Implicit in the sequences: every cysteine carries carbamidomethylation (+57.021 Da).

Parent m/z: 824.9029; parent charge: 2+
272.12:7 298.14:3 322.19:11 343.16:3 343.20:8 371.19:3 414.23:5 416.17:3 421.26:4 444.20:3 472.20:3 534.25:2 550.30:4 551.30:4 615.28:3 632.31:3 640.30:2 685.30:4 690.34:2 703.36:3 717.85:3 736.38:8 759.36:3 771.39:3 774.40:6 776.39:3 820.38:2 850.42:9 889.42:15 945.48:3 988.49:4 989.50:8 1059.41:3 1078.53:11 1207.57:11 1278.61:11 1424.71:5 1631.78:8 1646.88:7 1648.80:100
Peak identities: y2 +FR = 322.19 | y3 +V = 421.26 | y4 +E = 550.30 | y5 +W = 736.38 | y6 +N = 850.42 | y8 +DL = 1078.53 | y9 +E = 1207.57 | y10 +A = 1278.61 | y12 2+ +GV = 717.85 | b3 +VN(+0.98)G = 272.12 | b4 +V = 371.19 | a4 = 343.20 | p = 1648.80 | int. DLN = 343.16 | int. EDLN = 472.20
Putative peptide: VN(+0.98)GVAEDLNWEVFR
Confidence: fairly confident, 95%
Lower-ranked matches: n/a
Mods: deamidation on N2
Molecular formula: C74H109N19O24
Theoretical neutral mass: 1647.7893 Da
Error: +1.2 ppm
Explained intensity: 65%
Cleavages seen: 10 of 13
Species: Caulobacter vibrioides
Measured neutral mass: 1647.791 Da
Order not shown by the fragments: V1-N2, D7-L8, F13-R14

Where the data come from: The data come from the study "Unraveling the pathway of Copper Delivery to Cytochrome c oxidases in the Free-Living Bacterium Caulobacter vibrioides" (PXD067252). Sample species: Caulobacter vibrioides NA1000. Conditions of this sample: strain: NA1000; material: whole cells. The protein sample was treated with trypsin for digestion. The measurements were made on timsTOF Pro.